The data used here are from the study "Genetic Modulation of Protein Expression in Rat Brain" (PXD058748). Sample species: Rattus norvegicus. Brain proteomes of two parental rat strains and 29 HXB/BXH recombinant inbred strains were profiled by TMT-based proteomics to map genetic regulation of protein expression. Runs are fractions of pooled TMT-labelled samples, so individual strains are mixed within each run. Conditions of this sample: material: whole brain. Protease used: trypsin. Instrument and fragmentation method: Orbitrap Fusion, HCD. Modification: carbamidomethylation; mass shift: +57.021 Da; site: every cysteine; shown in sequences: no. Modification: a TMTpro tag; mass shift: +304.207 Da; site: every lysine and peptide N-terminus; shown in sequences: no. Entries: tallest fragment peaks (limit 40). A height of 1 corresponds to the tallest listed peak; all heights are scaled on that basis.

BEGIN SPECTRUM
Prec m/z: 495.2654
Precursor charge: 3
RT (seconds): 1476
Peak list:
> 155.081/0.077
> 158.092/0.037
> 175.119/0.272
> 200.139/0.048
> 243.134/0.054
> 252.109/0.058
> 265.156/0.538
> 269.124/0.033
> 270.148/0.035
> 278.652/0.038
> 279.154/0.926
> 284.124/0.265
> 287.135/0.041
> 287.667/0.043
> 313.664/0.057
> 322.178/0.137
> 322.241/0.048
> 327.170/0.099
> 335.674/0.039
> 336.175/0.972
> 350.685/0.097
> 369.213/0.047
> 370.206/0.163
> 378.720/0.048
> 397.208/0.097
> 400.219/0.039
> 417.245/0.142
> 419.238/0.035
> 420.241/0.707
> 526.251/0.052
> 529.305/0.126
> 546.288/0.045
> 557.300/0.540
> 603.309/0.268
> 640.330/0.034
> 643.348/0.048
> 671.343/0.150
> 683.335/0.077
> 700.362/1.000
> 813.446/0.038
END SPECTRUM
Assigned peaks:
mz,ion
175.12,y1 +R
417.25,y3 +LE
546.29,y4 +E
603.31,y5 +G
700.36,y6 +P
350.69,y6++
813.45,y7 +I
420.24,b1 +D
557.30,b2 +H
279.15,b2++
671.34,b3 +N
336.18,b3++
158.09,y1-NH3
287.14,y2-NH3
400.22,y3-NH3
683.34,y6-NH3
270.15,b2-H2O++
327.17,b3-H2O++
529.31,a2
643.35,a3
155.08,internal PG
243.13,internal EL
252.11,internal HN
284.12,internal PGE
397.21,internal IPGE
526.25,internal PGELE
Hits:
  DHNIPGELER - 99%
Monoisotopic mass: 1482.7751 Da; Matched intensity: 83%; Bonds covered: 8 of 9; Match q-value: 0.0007